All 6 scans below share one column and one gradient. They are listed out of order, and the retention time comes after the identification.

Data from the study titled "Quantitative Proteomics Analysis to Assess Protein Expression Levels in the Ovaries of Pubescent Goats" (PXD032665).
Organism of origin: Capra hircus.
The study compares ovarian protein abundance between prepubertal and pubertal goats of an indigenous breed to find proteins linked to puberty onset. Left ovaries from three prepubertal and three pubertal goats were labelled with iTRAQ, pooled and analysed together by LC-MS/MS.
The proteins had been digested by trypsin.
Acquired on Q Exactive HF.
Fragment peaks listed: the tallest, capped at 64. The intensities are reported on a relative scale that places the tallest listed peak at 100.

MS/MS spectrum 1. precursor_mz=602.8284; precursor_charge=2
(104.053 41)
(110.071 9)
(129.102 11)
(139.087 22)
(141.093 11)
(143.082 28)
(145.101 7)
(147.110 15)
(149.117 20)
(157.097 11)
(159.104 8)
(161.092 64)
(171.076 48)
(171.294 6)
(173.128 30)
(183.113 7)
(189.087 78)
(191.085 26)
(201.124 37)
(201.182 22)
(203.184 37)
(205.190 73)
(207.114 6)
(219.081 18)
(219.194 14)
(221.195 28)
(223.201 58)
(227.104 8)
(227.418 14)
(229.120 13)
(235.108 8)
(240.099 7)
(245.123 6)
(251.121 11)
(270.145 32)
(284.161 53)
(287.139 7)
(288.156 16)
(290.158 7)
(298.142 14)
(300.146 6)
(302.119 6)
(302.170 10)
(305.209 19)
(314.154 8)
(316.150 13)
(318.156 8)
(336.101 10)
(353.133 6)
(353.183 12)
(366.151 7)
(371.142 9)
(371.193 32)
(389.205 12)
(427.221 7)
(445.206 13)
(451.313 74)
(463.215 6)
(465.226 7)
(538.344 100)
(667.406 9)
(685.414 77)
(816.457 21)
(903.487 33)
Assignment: TSLSMFSK[iTRAQ8plex]
Reliability: 99%
Assigned peaks:
538.344,y2
189.087,b2
685.414,y3
451.313,y1
161.092,a2
284.161,b3-H2O
171.076,b2-H2O
104.053,imm. M
201.124,int. SL
903.487,y5
270.145,int. SLS-H2O
371.193,b4-H2O
173.128,int. SL-CO
191.085,int. SM-CO
816.457,y4
305.209,cleaved tag
219.081,int. SM
288.156,int. SLS
389.205,b4
302.170,b3
667.406,y3-H2O
235.108,int. FS
183.113,int. SL-H2O
207.114,int. FS-CO
RT: 38.3 min

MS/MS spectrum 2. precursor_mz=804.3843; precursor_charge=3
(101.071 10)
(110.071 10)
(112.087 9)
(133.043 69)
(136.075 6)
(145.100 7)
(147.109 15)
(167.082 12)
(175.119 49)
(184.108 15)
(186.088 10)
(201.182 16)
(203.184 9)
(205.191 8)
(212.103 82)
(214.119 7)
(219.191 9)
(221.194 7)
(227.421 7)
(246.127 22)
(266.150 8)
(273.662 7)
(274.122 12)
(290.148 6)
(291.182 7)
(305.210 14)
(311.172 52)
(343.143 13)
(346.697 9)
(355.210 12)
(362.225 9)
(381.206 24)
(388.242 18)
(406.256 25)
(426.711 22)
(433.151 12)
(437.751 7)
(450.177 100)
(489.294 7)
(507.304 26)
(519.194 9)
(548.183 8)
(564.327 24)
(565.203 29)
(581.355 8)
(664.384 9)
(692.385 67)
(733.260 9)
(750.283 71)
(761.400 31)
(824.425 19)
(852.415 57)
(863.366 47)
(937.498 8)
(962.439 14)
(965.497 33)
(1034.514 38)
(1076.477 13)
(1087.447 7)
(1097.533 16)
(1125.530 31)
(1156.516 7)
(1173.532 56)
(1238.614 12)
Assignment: [iTRAQ8plex]-TTGQC[Carbamidomethyl]LC[Carbamidomethyl]LPNVIGQN[Deamidated]C[Carbamidomethyl]DR
Reliability: 99%
Assigned peaks:
450.177,y3
212.103,int. PN
750.283,y6
133.043,imm. C(cam)
692.385,b4
852.415,b5
1173.532,y10
311.172,int. PNV
175.119,y1
863.366,y7
965.497,b6
1125.530,b7
565.203,y4
507.304,b2
406.256,b1
564.327,b3
246.127,int. C[Carbamidomethyl]L-CO
824.425,a5
1097.533,a7
184.108,int. PN-CO
962.439,y8
305.210,cleaved tag
1076.477,y9
433.151,y3-NH3
1238.614,b8
274.122,int. C[Carbamidomethyl]L
101.071,imm. Q
186.088,int. GQ
112.087,imm. R-NH3
733.260,y6-NH3
548.183,y4-NH3
1156.516,y10-NH3
214.119,int. NV
489.294,b2-H2O
290.148,y2
RT: 45.7 min

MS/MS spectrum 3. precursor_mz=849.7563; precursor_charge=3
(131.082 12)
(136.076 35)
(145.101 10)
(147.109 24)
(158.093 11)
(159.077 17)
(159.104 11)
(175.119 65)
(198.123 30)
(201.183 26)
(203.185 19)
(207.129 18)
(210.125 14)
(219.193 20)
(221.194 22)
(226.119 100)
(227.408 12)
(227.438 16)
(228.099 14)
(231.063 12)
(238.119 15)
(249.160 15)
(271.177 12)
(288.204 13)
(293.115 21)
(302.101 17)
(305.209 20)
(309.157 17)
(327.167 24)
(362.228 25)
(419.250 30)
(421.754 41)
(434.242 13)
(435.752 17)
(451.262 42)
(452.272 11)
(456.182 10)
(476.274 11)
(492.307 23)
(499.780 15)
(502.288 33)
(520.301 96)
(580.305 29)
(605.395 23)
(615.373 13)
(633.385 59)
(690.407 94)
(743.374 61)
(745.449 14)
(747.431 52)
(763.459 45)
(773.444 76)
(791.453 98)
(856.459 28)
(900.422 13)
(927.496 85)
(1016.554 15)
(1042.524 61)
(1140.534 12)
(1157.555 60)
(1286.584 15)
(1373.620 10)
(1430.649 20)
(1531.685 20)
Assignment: [iTRAQ8plex]-GGTLGTPQTGSEN[Deamidated]DALYEYLR
Reliability: 99%
Assigned peaks:
226.119,int. PQ
791.453,b6
520.301,b3
690.407,b5
927.496,y7
773.444,b6-H2O
175.119,y1
743.374,y5
1042.524,y8
1157.555,y9
633.385,b4
763.459,a6
451.262,y3
136.076,imm. Y
502.288,b3-H2O
198.123,int. PQ-CO
419.250,b2
580.305,y4
856.459,y6
362.228,b1
327.167,int. TPQ
492.307,a3
293.115,int. YE
1430.649,y12
1531.685,y13
305.209,cleaved tag
309.157,int. TPQ-H2O
159.077,int. GT
1016.554,b8
1286.584,y10
288.204,y2
434.242,y3-NH3
615.373,b4-H2O
1140.534,y9-NH3
231.063,int. N[Deamidated]D
131.082,int. GT-CO
271.177,y2-NH3
158.093,y1-NH3
1373.620,y11
RT: 47.7 min

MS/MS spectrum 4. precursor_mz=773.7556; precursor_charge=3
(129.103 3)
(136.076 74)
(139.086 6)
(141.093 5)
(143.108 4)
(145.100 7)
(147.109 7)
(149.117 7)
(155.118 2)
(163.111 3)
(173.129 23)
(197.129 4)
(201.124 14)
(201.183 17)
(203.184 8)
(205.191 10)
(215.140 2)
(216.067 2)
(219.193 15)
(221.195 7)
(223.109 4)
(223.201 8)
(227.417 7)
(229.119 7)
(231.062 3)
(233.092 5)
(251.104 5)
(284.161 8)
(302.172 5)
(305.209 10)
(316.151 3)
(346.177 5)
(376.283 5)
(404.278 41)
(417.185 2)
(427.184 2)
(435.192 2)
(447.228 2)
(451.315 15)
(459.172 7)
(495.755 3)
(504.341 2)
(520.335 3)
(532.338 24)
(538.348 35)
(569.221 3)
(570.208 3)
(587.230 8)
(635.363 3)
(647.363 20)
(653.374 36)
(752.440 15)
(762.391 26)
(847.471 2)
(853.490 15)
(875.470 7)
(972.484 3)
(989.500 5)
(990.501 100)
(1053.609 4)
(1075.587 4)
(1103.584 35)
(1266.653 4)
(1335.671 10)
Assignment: [iTRAQ8plex]-VQN[Deamidated]DIDIYSLTVDSK[iTRAQ8plex]
Reliability: 99%
Assigned peaks:
990.501,b6
136.076,imm. Y
404.278,b1
653.374,y3
1103.584,b7
538.348,y2
762.391,b4
532.338,b2
173.129,int. SL-CO
647.363,b3
752.440,y4
853.490,y5
451.315,y1
201.124,int. SL
1335.671,b9-H2O
305.209,cleaved tag
284.161,int. SLT-H2O
459.172,int. N[Deamidated]DID
875.470,b5
229.119,int. DI
233.092,int. YS-H2O
302.172,int. SLT
251.104,int. YS
376.283,a1
1266.653,b8
223.109,int. YS-CO
1075.587,a7
197.129,int. LT-H2O
1053.609,y7
635.363,y3-H2O
972.484,b6-H2O
316.151,int. TVD
231.062,int. N[Deamidated]D
520.335,y2-H2O
504.341,a2
215.140,int. LT
RT: 49.3 min

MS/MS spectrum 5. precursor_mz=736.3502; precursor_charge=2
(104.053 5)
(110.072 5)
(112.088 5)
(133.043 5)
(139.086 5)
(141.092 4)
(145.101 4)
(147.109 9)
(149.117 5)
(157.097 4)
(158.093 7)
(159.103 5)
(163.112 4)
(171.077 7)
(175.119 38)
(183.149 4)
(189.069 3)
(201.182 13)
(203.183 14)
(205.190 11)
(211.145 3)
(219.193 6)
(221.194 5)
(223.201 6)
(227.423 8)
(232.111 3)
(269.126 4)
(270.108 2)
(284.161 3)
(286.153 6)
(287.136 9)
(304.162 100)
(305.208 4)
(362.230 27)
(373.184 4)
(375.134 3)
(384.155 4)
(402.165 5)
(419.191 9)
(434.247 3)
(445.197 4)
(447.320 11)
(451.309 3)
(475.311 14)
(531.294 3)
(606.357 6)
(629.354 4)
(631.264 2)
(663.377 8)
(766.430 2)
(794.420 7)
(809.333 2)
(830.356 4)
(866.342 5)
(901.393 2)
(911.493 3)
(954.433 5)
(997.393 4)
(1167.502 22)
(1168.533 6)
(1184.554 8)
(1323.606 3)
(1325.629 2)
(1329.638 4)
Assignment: [iTRAQ8plex]-GLMGMC[Carbamidomethyl]VN[Deamidated]ER
Reliability: 99%
Assigned peaks:
304.162,y2
175.119,y1
362.230,b1
475.311,b2
447.320,a2
419.191,y3
287.136,y2-NH3
663.377,b4
158.093,y1-NH3
794.420,b5
606.357,b3
1168.533,b8
286.153,y2-H2O
402.165,y3-NH3
112.088,imm. R-NH3
133.043,imm. C(cam)
954.433,b6
104.053,imm. M
866.342,y7
997.393,y8
375.134,int. C[Carbamidomethyl]VN[Deamidated]
189.069,int. MG
809.333,y6
RT: 38.8 min

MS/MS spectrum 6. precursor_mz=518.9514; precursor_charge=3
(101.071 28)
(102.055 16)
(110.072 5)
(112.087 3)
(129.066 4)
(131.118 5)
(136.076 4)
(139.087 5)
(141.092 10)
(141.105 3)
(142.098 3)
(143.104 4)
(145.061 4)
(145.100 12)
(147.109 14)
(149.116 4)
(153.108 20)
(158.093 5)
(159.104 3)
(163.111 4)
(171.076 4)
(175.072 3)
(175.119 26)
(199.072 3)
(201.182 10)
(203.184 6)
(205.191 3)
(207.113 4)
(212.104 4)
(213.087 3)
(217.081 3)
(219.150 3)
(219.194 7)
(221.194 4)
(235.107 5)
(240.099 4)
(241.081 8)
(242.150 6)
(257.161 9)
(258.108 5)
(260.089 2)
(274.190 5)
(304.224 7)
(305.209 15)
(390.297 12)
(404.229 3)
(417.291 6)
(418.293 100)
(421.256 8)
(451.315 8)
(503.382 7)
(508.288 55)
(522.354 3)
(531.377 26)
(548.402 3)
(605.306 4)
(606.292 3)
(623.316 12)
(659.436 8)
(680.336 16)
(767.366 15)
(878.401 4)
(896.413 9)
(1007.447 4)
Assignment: [iTRAQ8plex]-LLQESGN[Deamidated]SFVR
Reliability: 99%
Assigned peaks:
418.293,b1
508.288,y4
101.071,imm. Q
175.119,y1
531.377,b2
102.055,imm. E
680.336,y6
767.366,y7
623.316,y5
390.297,a1
896.413,y8
257.161,y2-NH3
659.436,b3
421.256,y3
503.382,a2
242.150,int. LQ
258.108,int. QE
235.107,int. SF
274.190,y2
158.093,y1-NH3
1007.447,y9-NH3
240.099,int. QE-H2O
145.061,int. SG
207.113,int. SF-CO
605.306,y5-H2O
878.401,y8-H2O
606.292,y5-NH3
199.072,int. ES-H2O
404.229,y3-NH3
217.081,int. ES
112.087,imm. R-NH3
260.089,int. SGN[Deamidated]
RT: 42.4 min